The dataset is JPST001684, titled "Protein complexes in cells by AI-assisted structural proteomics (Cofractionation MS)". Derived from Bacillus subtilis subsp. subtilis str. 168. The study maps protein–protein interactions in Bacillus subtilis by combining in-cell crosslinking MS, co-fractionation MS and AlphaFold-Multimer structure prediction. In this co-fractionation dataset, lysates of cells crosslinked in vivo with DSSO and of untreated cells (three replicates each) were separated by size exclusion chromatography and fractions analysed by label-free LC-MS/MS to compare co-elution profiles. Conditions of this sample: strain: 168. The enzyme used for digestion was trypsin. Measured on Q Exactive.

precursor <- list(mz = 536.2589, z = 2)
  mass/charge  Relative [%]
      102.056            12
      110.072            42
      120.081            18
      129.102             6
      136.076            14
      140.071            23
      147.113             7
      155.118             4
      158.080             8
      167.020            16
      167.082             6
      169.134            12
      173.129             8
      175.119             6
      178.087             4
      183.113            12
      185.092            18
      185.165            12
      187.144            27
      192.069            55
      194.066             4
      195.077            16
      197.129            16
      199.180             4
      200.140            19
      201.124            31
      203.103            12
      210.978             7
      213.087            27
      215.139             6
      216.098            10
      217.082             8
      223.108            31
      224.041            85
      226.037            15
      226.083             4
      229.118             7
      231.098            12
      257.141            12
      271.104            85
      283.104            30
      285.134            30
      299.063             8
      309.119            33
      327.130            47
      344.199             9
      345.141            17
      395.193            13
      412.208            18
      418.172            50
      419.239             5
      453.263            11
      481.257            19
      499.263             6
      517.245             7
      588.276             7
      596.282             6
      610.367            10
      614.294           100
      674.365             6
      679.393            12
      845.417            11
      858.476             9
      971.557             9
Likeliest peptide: ETNIPVFHD, probability 99%
Modifications: none; Monoisotopic mass: 1070.5033 Da; Mass error: -0.0 ppm; Intensity explained: 40%; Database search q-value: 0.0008; Protein match: Bifunctional malic/malolactic enzyme (ytsJ, O34962)
Peak identities: 102.056 a1, 110.072 immonium H, 120.081 immonium F, 203.103 a2, 213.087 b2-H2O, 231.098 b2, 271.104 y2, 327.130 b3-H2O, 344.199 internal PVF, 345.141 b3, 412.208 y7-H2O²⁺, 418.172 y3, 481.257 internal PVFH, 517.245 y4, 596.282 y5-H2O, 614.294 y5